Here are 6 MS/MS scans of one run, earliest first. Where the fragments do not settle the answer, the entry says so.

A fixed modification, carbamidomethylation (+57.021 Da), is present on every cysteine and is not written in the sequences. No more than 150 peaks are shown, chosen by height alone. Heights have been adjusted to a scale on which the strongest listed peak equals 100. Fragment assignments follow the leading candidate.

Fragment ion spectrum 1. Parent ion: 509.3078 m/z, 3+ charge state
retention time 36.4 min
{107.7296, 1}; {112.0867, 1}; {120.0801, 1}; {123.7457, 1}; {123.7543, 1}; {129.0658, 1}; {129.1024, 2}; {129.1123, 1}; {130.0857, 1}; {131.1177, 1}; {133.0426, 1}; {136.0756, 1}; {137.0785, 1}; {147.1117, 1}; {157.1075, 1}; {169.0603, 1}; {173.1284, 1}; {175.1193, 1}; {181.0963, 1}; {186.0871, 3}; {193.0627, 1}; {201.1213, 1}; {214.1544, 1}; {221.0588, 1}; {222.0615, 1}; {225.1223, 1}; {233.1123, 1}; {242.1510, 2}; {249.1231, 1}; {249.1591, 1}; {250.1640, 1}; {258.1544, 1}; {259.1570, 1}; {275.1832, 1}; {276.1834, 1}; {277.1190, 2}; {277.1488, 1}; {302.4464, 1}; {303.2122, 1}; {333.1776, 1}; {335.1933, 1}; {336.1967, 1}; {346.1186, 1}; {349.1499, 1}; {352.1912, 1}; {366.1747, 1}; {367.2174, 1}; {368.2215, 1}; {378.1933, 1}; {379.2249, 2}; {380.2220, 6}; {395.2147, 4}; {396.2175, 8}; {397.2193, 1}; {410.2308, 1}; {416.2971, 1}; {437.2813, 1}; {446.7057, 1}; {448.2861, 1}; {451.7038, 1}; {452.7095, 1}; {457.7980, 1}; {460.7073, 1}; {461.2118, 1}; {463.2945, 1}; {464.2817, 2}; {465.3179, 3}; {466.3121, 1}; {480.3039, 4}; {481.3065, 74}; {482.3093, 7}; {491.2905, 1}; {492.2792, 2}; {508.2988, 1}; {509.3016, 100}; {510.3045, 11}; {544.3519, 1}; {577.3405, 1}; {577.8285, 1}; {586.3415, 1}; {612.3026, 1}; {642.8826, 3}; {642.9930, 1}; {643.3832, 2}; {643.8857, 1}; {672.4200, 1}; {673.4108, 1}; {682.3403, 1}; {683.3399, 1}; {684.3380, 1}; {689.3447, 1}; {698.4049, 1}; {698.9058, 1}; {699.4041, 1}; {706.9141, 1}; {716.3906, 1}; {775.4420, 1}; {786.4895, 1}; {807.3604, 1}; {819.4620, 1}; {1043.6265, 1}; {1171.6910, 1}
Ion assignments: none
Leading candidate: no peptide assigned

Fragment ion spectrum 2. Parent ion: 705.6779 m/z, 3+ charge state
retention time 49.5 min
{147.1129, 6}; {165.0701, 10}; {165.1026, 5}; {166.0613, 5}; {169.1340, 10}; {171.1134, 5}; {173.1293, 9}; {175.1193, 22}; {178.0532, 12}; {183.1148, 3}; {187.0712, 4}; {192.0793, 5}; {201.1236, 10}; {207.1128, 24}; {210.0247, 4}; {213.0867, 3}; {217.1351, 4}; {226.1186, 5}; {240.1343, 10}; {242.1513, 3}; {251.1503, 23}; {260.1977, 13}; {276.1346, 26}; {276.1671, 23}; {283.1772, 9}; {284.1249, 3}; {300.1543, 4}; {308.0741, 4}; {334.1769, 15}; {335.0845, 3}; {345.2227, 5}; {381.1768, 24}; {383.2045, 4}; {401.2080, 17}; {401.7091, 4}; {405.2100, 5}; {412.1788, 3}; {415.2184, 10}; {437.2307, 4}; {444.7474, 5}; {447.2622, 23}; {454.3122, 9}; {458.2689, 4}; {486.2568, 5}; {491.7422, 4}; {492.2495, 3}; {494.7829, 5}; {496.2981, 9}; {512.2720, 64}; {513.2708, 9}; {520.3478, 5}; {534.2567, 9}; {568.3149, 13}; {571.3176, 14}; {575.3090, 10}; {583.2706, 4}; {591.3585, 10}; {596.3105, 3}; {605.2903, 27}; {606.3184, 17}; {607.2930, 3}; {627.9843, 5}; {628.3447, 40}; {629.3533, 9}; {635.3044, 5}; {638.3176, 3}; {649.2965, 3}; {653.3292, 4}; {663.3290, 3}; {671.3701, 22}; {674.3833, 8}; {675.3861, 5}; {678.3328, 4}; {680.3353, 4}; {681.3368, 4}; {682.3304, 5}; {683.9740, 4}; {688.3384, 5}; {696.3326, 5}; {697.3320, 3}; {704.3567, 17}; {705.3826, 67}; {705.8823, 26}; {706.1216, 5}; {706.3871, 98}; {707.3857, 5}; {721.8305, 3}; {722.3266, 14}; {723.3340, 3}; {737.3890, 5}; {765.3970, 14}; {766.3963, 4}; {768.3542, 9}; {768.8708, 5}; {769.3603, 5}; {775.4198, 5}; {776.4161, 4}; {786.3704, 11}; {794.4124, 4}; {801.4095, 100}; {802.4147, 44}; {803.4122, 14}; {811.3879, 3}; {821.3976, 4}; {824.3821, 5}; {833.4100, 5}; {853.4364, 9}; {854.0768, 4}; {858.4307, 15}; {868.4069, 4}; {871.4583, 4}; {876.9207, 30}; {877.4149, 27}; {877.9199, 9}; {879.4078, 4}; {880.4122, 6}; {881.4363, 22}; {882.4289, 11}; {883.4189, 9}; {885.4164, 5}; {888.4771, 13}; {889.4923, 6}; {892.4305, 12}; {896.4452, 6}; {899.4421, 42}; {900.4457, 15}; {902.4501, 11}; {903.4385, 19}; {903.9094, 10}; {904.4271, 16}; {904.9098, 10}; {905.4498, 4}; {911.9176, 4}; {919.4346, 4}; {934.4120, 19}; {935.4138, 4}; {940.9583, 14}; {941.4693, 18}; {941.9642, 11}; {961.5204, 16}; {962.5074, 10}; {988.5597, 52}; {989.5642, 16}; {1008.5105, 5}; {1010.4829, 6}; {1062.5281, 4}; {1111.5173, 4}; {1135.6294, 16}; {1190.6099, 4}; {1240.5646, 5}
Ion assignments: [(175.1193, "y_1 +R"), (276.1671, "y_2 +T"), (405.2100, "y_3 +E"), (534.2567, "y_4 +E"), (605.2903, "y_5 +A"), (801.4095, "y_7 +PV"), (401.2080, "y_7^2"), (902.4501, "y_8 +T"), (768.8708, "y_13^2"), (833.4100, "y_14^2 +E"), (876.9207, "y_15^2 +S"), (940.9583, "y_16^2 +K"), (821.3976, "b_7"), (607.2930, "b_10^2 +E(+21.98)QL"), (885.4164, "y_8-NH3"), (824.3821, "y_14-H2O^2"), (868.4069, "y_15-NH3^2"), (649.2965, "b_11-NH3^2"), (911.9176, "b_16-NH3^2"), (207.1128, "a_2"), (300.1543, "internal VAE"), (401.7091, "y_7^2 M+1"), (802.4147, "y_7 M+1"), (803.4122, "y_7 M+2"), (877.4149, "y_15^2 M+1"), (877.9199, "y_15^2 M+2")]
Leading candidate: AYKSELEEQLTPVAEETR and a sodium ion in place of a proton (+21.982 Da), position not fixed by the fragments
P(correct): 90%

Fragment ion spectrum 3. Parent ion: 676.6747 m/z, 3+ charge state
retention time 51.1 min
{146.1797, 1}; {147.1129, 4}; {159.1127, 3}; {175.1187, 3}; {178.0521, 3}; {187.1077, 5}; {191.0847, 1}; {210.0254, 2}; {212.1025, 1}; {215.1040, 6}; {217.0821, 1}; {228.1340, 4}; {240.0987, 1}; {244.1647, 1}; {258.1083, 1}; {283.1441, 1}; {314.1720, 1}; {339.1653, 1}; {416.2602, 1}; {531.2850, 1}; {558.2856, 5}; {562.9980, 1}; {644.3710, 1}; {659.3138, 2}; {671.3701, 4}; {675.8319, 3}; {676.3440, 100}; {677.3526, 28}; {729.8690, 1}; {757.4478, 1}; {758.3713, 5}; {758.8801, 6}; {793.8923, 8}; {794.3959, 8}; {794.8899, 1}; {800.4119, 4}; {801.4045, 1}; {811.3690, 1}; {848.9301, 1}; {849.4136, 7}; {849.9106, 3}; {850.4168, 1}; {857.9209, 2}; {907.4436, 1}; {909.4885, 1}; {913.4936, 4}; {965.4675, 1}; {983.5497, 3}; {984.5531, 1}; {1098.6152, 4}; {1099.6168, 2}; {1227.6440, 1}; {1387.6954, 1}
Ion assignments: [(147.1129, "y_1 +K"), (558.2856, "y_6"), (671.3701, "y_7 +L"), (800.4119, "y_8 +E"), (913.4936, "y_9 +L"), (1098.6152, "y_11 +GK"), (1227.6440, "y_12 +E"), (1387.6954, "y_13 +C"), (729.8690, "y_14^2 +A"), (758.3713, "y_15^2 +G"), (793.8923, "y_16^2 +A"), (857.9209, "y_17^2 +Q"), (907.4436, "y_18^2 +V"), (215.1040, "b_2 +VD"), (314.1720, "b_3 +V"), (848.9301, "y_17-H2O^2"), (849.4136, "y_17-NH3^2"), (187.1077, "a_2"), (228.1340, "internal VQ"), (758.8801, "y_15^2 M+1"), (794.3959, "y_16^2 M+1"), (849.9106, "y_17-NH3^2 M+1"), (850.4168, "y_17-NH3^2 M+2"), (1099.6168, "y_11 M+1")]
Leading candidate: VDVQAGACEGKLELSVD(-18.01)GAK
P(correct): 50%
Runners-up: VDVQAGACEGKLELS(-18.01)VDGAK (40%)

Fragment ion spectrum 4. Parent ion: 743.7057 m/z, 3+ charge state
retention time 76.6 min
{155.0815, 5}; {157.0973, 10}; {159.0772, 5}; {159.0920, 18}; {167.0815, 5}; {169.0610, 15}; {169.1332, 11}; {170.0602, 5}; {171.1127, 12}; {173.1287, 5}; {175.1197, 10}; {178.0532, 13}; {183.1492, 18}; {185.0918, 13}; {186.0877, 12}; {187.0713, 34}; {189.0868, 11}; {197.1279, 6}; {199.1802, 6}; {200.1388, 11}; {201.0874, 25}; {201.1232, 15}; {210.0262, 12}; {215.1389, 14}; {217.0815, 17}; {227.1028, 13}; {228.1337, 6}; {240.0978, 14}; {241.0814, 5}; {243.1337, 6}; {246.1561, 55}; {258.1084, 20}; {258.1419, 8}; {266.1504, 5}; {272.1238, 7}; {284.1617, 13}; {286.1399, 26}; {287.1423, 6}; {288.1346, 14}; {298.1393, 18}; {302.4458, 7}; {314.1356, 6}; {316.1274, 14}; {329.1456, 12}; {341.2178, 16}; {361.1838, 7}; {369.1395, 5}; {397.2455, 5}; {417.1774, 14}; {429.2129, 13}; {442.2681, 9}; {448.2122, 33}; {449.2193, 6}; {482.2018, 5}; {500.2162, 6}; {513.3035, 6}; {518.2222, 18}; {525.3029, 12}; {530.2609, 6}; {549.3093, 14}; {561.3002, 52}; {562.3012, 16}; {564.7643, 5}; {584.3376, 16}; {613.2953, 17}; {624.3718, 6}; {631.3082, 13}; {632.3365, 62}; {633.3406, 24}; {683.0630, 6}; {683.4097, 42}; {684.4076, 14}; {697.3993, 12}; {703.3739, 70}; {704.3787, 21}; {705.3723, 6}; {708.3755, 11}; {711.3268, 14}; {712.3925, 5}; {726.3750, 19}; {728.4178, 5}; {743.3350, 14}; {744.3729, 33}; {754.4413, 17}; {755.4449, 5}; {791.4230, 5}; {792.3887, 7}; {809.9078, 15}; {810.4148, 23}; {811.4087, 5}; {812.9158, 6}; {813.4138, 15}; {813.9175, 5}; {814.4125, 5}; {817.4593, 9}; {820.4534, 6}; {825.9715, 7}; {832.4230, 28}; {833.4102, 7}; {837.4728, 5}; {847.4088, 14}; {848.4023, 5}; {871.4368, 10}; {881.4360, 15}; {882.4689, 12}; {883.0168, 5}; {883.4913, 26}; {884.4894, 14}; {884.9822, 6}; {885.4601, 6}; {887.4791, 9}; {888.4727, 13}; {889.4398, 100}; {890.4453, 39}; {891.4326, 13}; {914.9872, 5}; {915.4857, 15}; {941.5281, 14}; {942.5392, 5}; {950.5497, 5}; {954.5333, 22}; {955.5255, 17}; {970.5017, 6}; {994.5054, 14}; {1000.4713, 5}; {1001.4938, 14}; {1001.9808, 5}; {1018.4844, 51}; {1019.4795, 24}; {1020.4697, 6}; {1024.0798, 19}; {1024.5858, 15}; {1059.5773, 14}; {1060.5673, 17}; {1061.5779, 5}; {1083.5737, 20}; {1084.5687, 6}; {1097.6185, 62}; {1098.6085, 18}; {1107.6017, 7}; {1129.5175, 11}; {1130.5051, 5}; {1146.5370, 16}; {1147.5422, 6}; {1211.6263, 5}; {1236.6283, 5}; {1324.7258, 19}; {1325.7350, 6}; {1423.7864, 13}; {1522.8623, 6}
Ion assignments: [(175.1197, "y_1 +R"), (246.1561, "y_2 +A"), (361.1838, "y_3 +D"), (448.2122, "y_4 +S"), (561.3002, "y_5 +L"), (632.3365, "y_6 +A"), (703.3739, "y_7 +A"), (832.4230, "y_8 +E"), (889.4398, "y_9 +G"), (1018.4844, "y_10 +Q(+0.98)"), (1146.5370, "y_11 +Q"), (200.1388, "b_2 +AK"), (442.2681, "b_4 +LE"), (513.3035, "b_5 +A"), (584.3376, "b_6 +A"), (683.4097, "b_7 +V"), (754.4413, "b_8 +A"), (883.4913, "b_9 +E"), (954.5333, "b_10 +A"), (1083.5737, "b_11 +E"), (1211.6263, "b_12 +Q"), (871.4368, "y_9-H2O"), (1000.4713, "y_10-H2O"), (1129.5175, "y_11-NH3"), (564.7643, "y_11-H2O^2"), (284.1617, "b_6-NH3^2"), (159.0772, "internal Q(+0.98)G-CO"), (171.1127, "internal AV"), (173.1287, "internal LS-CO"), (187.0713, "internal Q(+0.98)G"), (201.0874, "internal EA"), (201.1232, "internal LS"), (215.1389, "internal LE-CO"), (240.0978, "internal EQ-H2O"), (243.1337, "internal LE"), (258.1084, "internal EQ"), (272.1238, "internal EAA"), (329.1456, "internal AEQ"), (449.2193, "y_4 M+1"), (562.3012, "y_5 M+1"), (633.3406, "y_6 M+1"), (684.4076, "b_7 M+1"), (704.3787, "y_7 M+1"), (755.4449, "b_8 M+1"), (884.4894, "b_9 M+1"), (890.4453, "y_9 M+1"), (1019.4795, "y_10 M+1"), (1084.5687, "b_11 M+1"), (1147.5422, "y_11 M+1")]
Leading candidate: AKLEAAVAEAEQQ(+0.98)GEAALSDAR
P(correct): 98%
Precursor mass error: +1.4 ppm; Stretches of unproven order: A1-K2, L3-E4

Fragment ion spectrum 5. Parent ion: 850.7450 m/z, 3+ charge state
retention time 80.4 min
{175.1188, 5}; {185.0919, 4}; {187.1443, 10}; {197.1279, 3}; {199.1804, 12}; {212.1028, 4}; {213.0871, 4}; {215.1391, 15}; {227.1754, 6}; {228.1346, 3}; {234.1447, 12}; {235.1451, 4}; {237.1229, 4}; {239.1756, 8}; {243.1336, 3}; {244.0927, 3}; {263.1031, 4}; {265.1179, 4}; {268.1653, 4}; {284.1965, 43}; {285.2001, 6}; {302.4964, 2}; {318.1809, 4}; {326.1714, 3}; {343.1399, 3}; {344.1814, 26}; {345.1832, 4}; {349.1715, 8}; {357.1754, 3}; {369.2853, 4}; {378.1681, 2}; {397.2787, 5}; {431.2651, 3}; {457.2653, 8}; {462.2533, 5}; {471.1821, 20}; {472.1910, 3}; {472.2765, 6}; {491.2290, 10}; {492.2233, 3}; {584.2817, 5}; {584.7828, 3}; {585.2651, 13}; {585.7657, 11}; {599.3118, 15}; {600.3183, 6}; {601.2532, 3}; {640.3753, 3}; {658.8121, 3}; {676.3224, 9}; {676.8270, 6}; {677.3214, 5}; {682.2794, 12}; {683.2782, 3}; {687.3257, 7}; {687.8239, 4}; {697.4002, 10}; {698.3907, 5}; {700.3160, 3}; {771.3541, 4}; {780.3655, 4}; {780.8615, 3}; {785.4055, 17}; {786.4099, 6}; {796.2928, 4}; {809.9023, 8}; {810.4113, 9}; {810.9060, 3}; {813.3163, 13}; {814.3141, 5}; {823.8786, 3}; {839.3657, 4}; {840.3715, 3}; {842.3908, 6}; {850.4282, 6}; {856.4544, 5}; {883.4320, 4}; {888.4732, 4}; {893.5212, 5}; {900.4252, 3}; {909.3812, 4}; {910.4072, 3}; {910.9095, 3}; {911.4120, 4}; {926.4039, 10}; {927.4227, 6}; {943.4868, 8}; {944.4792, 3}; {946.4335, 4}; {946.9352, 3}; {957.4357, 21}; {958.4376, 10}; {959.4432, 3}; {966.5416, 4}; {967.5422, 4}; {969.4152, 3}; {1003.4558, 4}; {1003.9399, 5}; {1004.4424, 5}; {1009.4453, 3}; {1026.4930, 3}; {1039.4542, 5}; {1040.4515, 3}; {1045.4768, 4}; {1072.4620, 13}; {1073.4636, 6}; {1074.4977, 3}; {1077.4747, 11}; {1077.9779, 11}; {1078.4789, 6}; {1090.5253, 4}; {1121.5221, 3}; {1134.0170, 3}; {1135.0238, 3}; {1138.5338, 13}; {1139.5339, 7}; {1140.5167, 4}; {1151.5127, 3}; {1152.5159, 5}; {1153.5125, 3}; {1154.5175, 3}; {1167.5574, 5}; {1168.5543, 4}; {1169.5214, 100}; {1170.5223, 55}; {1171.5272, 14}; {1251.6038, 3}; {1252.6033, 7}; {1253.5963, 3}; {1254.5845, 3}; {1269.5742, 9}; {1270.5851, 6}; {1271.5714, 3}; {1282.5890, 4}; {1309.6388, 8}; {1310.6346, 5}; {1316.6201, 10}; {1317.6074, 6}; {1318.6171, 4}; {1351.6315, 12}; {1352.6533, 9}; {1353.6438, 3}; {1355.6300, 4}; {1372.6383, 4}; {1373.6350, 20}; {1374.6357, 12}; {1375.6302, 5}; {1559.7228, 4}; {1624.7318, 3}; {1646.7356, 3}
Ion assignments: [(234.1447, "y_2 +SK"), (349.1715, "y_3 +D"), (462.2533, "y_4 +L"), (599.3118, "y_5 +H"), (698.3907, "y_6 +V"), (785.4055, "y_7 +S"), (856.4544, "y_8 +A"), (943.4868, "y_9 +S"), (1090.5253, "y_10 +M(+15.99)"), (1316.6201, "y_12 +PQ(+0.98)"), (658.8121, "y_12^2"), (1373.6350, "y_13 +G"), (687.3257, "y_13^2"), (1559.7228, "y_14 +W"), (780.3655, "y_14^2"), (1646.7356, "y_15 +S"), (823.8786, "y_15^2"), (946.4335, "y_18^2 +ASS"), (1003.9399, "y_19^2 +D"), (1077.4747, "y_20^2 +F"), (1134.0170, "y_21^2 +I"), (284.1965, "b_3 +GLL"), (397.2787, "b_4 +I"), (1309.6388, "y_13-CH4SO"), (1355.6300, "y_13-H2O"), (771.3541, "y_14-H2O^2"), (1045.4768, "y_20-CH4SO^2"), (369.2853, "a_4"), (285.2001, "b_3 M+1"), (600.3183, "y_5 M+1"), (687.8239, "y_13^2 M+1"), (780.8615, "y_14^2 M+1"), (786.4099, "y_7 M+1"), (946.9352, "y_18^2 M+1"), (1004.4424, "y_19^2 M+1"), (1077.9779, "y_20^2 M+1"), (1078.4789, "y_20^2 M+2"), (1310.6346, "y_13-CH4SO M+1"), (1374.6357, "y_13 M+1"), (1375.6302, "y_13 M+2")]
Leading candidate: GLLIFDASSSWGPQ(+0.98)M(+15.99)SASVHLDSK
P(correct): 95%
Precursor mass error: +0.9 ppm; Stretches of unproven order: G1-L3, A7-S9, P13-Q14, S23-K24

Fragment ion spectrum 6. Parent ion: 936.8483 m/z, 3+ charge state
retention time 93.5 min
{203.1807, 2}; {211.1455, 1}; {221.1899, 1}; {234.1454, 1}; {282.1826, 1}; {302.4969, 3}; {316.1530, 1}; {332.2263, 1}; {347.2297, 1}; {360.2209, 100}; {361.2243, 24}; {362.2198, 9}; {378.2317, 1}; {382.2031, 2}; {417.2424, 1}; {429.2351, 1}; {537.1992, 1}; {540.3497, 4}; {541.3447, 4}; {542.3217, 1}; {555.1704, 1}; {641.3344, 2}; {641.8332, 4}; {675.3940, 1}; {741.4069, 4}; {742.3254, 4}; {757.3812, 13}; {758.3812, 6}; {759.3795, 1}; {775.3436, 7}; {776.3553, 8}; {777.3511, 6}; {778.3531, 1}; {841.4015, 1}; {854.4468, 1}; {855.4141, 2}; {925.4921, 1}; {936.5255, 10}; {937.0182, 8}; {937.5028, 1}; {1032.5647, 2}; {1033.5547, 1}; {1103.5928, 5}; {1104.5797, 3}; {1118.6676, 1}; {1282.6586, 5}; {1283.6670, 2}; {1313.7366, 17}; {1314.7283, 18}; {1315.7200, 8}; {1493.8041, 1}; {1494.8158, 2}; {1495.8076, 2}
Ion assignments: [(234.1454, "y_2 +SK"), (347.2297, "y_3 +L"), (675.3940, "y_6 +TNI"), (1032.5647, "y_9 +EDI"), (1103.5928, "y_10 +A"), (1313.7366, "y_12 +PL"), (541.3447, "b_5"), (925.4921, "b_9"), (1282.6586, "b_12 +LED"), (641.8332, "b_12^2"), (1494.8158, "b_14 +VL"), (1283.6670, "b_12 M+1"), (1495.8076, "b_14 M+1")]
Leading candidate: LAQ(+0.98)KVPTADLEDVLPLAEDITNILSK isolated at M+1
P(correct): 90%
Stretches of unproven order: L1-V5, P6-D9, L10-D12, V13-L14, P15-L16, E18-I20, T21-I23, S25-K26

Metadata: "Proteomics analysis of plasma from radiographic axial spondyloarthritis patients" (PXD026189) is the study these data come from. Source species: Homo sapiens. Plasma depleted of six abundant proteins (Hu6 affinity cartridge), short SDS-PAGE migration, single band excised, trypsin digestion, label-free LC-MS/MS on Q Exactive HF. Conditions of this sample: material: depleted plasma; treatment: adalimumab; clinical group: axial spondyloarthritis, non-responder. Digestion was done with trypsin. The instrument in this experiment was Q Exactive HF.